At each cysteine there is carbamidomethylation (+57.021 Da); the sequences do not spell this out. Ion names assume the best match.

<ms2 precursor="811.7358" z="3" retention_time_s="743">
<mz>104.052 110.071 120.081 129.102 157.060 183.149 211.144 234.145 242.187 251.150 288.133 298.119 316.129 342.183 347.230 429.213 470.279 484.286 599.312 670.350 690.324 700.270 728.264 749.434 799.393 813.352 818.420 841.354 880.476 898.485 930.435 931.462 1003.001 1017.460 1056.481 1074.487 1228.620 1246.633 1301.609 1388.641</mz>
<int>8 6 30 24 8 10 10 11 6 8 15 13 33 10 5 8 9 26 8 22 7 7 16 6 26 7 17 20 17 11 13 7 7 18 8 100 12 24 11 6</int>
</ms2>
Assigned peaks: 234.145 is y2, 347.230 is y3, 484.286 is y4, 599.312 is y5, 670.350 is y6, 799.393 is y7, 930.435 is y8, 1017.460 is y9, 1074.487 is y10, 1301.609 is y13, 1388.641 is y14, 1003.001 is y19^2, 316.129 is b2, 429.213 is b3, 898.485 is b7, 1246.633 is b11, 129.102 is y1-H2O, 1056.481 is y10-H2O, 298.119 is b2-H2O, 749.434 is b6-H2O, 880.476 is b7-H2O, 1228.620 is b11-H2O, 288.133 is a2, 183.149 is int. PI-CO, 211.144 is int. PI, 242.187 is int. IK, 251.150 is int. HI, 342.183 is int. PIM, 470.279 is int. KPIM, 104.052 is immonium M, 110.071 is immonium H, 120.081 is immonium F
Proposed peptide: EWIKPIMFSGGIGSMEADHISK (near certain, 99%)
Modified residues: none
Formula: C109H169N27O32S2
Theoretical neutral mass: 2432.1868 Da
Share of listed intensity explained: 86%
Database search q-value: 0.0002
Precursor neutral mass: 2432.186 Da
Order taken from the database: E1-W2, K4-M7, S21-K22

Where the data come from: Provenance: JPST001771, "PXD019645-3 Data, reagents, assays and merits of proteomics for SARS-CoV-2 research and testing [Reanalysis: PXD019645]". Sample details: material: cells. enzyme=trypsin. The instrument in this experiment was Orbitrap Fusion Lumos.